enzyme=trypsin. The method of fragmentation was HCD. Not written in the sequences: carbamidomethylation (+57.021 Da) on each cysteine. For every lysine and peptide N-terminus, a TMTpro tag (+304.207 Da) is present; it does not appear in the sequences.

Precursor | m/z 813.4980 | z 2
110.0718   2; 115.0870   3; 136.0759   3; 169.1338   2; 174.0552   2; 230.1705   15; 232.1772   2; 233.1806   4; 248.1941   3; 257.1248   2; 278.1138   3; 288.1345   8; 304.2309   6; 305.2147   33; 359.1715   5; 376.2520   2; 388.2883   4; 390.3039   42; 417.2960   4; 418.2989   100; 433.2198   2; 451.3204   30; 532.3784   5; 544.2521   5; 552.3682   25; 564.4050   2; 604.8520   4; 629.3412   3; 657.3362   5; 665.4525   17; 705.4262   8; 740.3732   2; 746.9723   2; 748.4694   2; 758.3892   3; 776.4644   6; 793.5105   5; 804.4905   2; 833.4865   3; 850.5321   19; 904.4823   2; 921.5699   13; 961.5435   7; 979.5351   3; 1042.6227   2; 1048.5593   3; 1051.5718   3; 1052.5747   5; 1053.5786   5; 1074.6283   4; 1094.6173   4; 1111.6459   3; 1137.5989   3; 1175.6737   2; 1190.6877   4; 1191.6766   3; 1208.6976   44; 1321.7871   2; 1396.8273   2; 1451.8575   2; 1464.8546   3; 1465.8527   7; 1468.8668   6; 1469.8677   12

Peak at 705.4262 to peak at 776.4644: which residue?
The step is 71.0382; alanine (A) has residue mass 71.0371 and matches it.

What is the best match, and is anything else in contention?
LPW(kyn)AGQLTK, probability 90%

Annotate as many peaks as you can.
int(AGQ) = 257.1248; int(PW(kyn)) = 288.1345; intact tag = 305.2147; int(PW(kyn)A) = 359.1715; a1 = 390.3039; b1 = 418.2989; y1 = 451.3204; int(PW(kyn)AGQ) = 544.2521; y2 = 552.3682; y8^2 = 604.8520; int(PW(kyn)AGQL) = 657.3362; y3 = 665.4525; b3 = 705.4262; a4 = 748.4694; b4 = 776.4644; y4 = 793.5105; prec-H2O^2 = 804.4905; b5 = 833.4865; y5 = 850.5321; y6 = 921.5699; b6 = 961.5435; b7 = 1074.6283; y7-NH3 = 1094.6173; y7 = 1111.6459; b8 = 1175.6737; y8-H2O = 1190.6877; y8-NH3 = 1191.6766; y8 = 1208.6976

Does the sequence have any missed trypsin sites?
None.

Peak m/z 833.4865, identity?
The annotation at m/z 833.4865 is b5, which stands for the first 5 residues (LPWAG), charge 1+.